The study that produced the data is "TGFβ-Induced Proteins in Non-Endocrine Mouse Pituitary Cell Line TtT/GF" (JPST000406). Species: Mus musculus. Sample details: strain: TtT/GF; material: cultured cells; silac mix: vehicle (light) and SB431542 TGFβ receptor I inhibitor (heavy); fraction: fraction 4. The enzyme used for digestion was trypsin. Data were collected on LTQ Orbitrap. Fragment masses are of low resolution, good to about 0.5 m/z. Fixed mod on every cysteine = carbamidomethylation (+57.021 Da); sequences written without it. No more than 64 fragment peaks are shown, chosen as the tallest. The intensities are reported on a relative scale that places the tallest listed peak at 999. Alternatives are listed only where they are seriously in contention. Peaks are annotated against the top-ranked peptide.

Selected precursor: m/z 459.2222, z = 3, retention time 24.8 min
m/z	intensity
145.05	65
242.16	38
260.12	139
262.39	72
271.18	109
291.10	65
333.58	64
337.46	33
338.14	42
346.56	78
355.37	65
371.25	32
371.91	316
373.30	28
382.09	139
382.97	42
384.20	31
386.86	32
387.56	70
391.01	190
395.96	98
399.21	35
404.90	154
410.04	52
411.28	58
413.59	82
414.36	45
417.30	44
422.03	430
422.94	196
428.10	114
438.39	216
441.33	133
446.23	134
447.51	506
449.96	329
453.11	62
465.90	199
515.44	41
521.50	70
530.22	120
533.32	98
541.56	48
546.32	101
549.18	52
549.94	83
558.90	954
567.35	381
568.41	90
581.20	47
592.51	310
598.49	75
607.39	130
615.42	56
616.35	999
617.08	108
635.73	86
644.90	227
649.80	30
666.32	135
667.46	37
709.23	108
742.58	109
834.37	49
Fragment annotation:
417.30 → y3
546.32 → y4
742.58 → y6
371.91 → y6(2+)
422.03 → y7(2+)
465.90 → y8(2+)
530.22 → y9(2+)
558.90 → y10(2+)
616.35 → y11(2+)
644.90 → y12(2+)
145.05 → b2
260.12 → b3
446.23 → b5
533.32 → b6
598.49 → b12(2+)
549.94 → y10-H2O(2+)
607.39 → y11-H2O(2+)
242.16 → b3-H2O
428.10 → b5-H2O
Peptide call: SGDGESTPVEHVR(+6.02) (almost certain, 99%)
Mods: a heavy SILAC label on R13
Theoretical neutral mass: 1374.6471 Da
Precursor error: -1.7 ppm
Intensity explained: 48%
Bond coverage: 10 of 12
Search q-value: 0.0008
From protein: Cytoplasmic FMR1-interacting protein 1 (Cyfip1, Q7TMB8)
Residues: 1228-1240
Protein's organism: Mus musculus